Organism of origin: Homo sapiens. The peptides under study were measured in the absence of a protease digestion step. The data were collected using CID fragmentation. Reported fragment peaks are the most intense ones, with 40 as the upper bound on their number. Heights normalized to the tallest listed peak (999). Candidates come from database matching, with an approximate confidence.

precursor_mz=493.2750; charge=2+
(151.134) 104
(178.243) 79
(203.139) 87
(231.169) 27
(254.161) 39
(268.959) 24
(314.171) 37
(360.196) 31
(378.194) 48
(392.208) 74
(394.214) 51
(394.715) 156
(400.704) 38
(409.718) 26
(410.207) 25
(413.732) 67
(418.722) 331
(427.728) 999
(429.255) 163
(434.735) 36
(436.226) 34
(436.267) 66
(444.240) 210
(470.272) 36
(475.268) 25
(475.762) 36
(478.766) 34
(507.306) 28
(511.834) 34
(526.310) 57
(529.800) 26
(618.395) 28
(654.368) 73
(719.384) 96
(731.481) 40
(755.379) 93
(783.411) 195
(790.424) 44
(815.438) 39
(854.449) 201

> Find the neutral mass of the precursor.
(m/z − 1.00728) × 2 = 984.535 Da.

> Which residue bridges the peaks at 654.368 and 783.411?
The separation is 129.043, consistent with glutamate (E) at residue mass 129.043.

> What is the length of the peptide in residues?
The peptide is 10 residues long.

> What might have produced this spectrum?
AVRQAGAEAL [95%]

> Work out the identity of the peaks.
y2 = 203.139, y3-H2O = 314.171, b8²⁺ = 392.208, b9-H2O²⁺ = 418.722, b9²⁺ = 427.728, b5 = 526.310, b7 = 654.368, b8 = 783.411, y8 = 815.438, b9 = 854.449

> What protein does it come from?
Stalled ribosome sensor GCN1 (GCN1, Q92616), residues 1174 to 1183.